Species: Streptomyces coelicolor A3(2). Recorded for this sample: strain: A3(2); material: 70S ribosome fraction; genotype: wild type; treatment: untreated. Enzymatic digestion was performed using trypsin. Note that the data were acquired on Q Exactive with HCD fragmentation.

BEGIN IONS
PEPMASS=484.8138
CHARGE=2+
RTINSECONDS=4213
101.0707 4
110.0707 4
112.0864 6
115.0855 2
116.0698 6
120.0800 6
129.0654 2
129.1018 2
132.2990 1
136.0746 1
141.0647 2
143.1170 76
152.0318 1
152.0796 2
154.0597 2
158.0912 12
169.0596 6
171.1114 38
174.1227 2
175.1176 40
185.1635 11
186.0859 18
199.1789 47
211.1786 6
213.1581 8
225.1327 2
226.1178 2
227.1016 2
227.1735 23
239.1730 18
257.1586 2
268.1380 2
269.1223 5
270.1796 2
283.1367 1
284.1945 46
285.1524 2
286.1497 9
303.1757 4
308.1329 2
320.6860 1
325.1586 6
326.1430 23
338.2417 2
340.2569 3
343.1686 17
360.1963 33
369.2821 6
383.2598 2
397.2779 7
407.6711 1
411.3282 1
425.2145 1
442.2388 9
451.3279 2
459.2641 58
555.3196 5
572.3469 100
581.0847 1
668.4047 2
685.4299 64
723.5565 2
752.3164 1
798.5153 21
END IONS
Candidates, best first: {"GLLILVGQR": "firm, 99%"}
PTMs: none
Chemical formula: C44H81N13O11
Error: -5.0 ppm
Explained intensity: 84%
Protein match: Small ribosomal subunit protein uS15 (rpsO, O86655)
Residues: 55-63
Residues whose order the peaks leave open: G1-L2
Fragment matches:
- y5, 572.3469
- a2, 143.1170
- y6, 685.4299
- y4, 459.2641
- int(LL-CO), 199.1789
- b3, 284.1945
- y1, 175.1176
- b2, 171.1114
- y3, 360.1963
- int(LL), 227.1735
- y7, 798.5153
- int(GQ), 186.0859
- y3-NH3, 343.1686
- y1-NH3, 158.0912
- int(LV-CO), 185.1635
- y4-NH3, 442.2388
- y2-NH3, 286.1497
- int(LV), 213.1581
- b4, 397.2779
- a4, 369.2821
- imm(R-NH3), 112.0864
- y5-NH3, 555.3196
- imm(Q), 101.0707
- y2, 303.1757
- int(LLI), 340.2569
- int(LVG), 270.1796
- y6-NH3, 668.4047
- int(ILVG), 383.2598
- int(VGQ), 285.1524